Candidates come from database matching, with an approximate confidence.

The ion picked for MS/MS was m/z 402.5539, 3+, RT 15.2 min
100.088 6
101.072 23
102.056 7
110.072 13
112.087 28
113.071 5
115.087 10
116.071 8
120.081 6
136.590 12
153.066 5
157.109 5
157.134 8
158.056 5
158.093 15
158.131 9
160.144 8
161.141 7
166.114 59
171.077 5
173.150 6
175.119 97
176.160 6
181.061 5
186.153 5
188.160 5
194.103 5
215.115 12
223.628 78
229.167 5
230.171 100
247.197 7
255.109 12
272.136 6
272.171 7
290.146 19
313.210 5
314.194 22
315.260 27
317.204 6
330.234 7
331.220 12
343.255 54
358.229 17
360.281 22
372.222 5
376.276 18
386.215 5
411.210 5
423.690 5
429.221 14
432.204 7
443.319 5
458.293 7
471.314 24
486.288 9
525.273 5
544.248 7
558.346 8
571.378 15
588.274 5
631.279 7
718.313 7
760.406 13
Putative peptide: (+229.16)-IQSSDDRR - 99%
Monoisotopic mass: 1204.6363 Da
Precursor mass error: +3.0 ppm
Explained intensity: 66%
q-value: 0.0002
Precursor neutral mass: 1204.640 Da
Stretches of unproven order: S4-D5
What each peak is:
ion	m/z
immonium Q	101.072
immonium R-NH3	112.087
y1-H2O	157.109
y1-NH3	158.093
y2++	166.114
y1	175.119
y3-NH3++	215.115
y3++	223.628
whole tag	230.171
y4-H2O++	272.136
y2-H2O	313.210
y2-NH3	314.194
a1	315.260
y2	331.220
b1	343.255
y7-NH3++	423.690
y3-NH3	429.221
y7++	432.204
a2	443.319
b2	471.314
y4-NH3	544.248
b3	558.346
y5-NH3	631.279
y6-NH3	718.313
b5	760.406

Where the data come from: Derived from Mus musculus. The sample: material: skeletal muscle. The protein sample was treated with trypsin for digestion. The instrument used was Q Exactive HF.